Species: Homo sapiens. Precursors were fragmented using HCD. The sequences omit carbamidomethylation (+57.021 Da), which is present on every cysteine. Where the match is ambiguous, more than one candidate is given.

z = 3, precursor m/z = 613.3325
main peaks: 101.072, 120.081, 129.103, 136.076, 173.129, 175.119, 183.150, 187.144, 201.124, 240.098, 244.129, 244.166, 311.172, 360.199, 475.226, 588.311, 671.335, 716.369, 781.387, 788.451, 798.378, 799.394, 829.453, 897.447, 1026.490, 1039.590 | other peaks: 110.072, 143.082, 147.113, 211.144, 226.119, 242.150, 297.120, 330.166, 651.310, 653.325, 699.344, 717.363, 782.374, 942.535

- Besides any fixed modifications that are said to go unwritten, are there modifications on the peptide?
  Nope.

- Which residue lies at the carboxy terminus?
  The residue is arginine (R).

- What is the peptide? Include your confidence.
  AATIENAQPILQIDNAR (99%)

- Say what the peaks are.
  [(101.072, "immonium Q"), (143.082, "b2"), (175.119, "y1"), (183.150, "PI-CO internal"), (211.144, "PI internal"), (226.119, "b3-H2O"), (242.150, "LQ internal"), (244.129, "b3"), (360.199, "y3"), (475.226, "y4"), (588.311, "y5"), (653.325, "b7-H2O"), (671.335, "b7"), (699.344, "y6-NH3"), (716.369, "y6"), (781.387, "b8-H2O"), (782.374, "b8-NH3"), (799.394, "b8"), (829.453, "y7"), (942.535, "y8"), (1039.590, "y9")]

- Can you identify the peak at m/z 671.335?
  Peak at m/z 671.335, assigned b7: the first 7 residues (AATIENA), charge 1+.